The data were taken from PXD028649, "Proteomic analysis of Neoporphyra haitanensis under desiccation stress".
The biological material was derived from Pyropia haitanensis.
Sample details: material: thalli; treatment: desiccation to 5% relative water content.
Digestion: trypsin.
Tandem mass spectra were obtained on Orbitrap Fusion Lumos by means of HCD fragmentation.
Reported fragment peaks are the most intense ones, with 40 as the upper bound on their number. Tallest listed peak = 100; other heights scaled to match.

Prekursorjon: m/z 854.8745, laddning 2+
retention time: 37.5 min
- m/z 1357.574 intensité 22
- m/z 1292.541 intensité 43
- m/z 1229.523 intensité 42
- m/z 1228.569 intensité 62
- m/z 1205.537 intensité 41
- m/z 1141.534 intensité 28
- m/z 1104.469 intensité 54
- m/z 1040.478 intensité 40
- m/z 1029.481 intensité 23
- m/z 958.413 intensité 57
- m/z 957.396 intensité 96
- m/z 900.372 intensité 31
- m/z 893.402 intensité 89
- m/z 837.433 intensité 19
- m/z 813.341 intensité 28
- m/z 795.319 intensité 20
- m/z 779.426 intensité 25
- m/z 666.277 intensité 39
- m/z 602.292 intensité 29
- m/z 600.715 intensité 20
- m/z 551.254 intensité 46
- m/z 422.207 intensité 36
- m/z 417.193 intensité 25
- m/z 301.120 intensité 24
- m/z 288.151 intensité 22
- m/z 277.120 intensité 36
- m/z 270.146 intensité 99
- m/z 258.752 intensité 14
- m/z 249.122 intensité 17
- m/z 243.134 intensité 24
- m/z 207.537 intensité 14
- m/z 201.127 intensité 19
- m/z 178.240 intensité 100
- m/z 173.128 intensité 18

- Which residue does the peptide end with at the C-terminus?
  K (lysine).

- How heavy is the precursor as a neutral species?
  1707.734 Da, i.e. (m/z − 1.00728) × 2.

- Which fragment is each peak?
  * 243.13 = internal IE
* 249.12 = internal TF
* 270.15 = b3-H2O
* 288.15 = b3
* 417.19 = b4
* 422.21 = y3
* 551.25 = y4
* 666.28 = y5
* 795.32 = y6-H2O
* 813.34 = y6
* 893.40 = y8-CH4SO
* 900.37 = y7
* 957.40 = y8
* 1104.47 = y9
* 1292.54 = y11

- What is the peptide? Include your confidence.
  SSIESTFGSFDEM[Oxidation]QK
How sure: confident, 99%

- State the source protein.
  Superoxide dismutase (J9WJR6), residues 107 to 121 (not unique: other genes encoding it, 1).

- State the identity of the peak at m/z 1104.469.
  You are looking at y9 at m/z 1104.469, which corresponds to the last 9 residues (FGSFDEMQK), charge 1+.

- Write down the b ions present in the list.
  b3 and b4.